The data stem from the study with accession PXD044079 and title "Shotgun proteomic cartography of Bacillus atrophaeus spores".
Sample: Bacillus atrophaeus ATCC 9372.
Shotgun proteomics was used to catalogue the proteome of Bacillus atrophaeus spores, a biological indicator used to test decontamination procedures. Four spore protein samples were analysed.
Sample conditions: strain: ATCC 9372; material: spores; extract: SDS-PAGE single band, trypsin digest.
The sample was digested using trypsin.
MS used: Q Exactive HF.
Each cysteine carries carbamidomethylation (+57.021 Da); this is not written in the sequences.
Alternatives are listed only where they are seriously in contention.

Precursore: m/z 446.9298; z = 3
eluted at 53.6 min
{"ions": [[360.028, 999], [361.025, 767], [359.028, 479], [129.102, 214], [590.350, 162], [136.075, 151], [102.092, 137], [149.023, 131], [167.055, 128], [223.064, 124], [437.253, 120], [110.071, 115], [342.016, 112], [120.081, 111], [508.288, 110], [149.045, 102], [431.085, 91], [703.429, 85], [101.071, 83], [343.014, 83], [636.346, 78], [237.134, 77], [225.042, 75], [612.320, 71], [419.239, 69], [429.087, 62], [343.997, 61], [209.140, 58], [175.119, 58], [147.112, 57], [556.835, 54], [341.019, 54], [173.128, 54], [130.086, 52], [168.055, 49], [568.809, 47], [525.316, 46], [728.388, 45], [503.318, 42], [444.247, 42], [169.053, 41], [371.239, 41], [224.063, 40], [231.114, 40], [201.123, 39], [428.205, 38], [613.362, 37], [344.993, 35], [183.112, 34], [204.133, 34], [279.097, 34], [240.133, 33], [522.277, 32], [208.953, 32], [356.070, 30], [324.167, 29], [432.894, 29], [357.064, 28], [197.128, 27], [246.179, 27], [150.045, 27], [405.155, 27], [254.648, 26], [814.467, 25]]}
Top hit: HVSIAQLSDKLK
P(correct): 99%
Molecular formula: C59H103N17O18
Calculated monoisotopic mass: 1337.7667 Da
Cleavages seen: 8 of 11
Source protein: Aminotransferase (BATR1942_09045, A0ABM5LXR9)
Protein positions: 215-226
Species: Bacillus atrophaeus
Precursor neutral mass: 1337.768 Da
Order not fixed by the main ion series: H1-V2, D9-L11
Assignments: 147.112 = y1, 503.318 = y4, 590.350 = y5, 703.429 = y6, 237.134 = b2, 324.167 = b3, 437.253 = b4, 508.288 = b5, 254.648 = b5^2, 636.346 = b6, 129.102 = y1-18, 130.086 = y1-17, 814.467 = y7-17, 419.239 = b4-18, 209.140 = a2, 101.071 = imm Q, 110.071 = imm H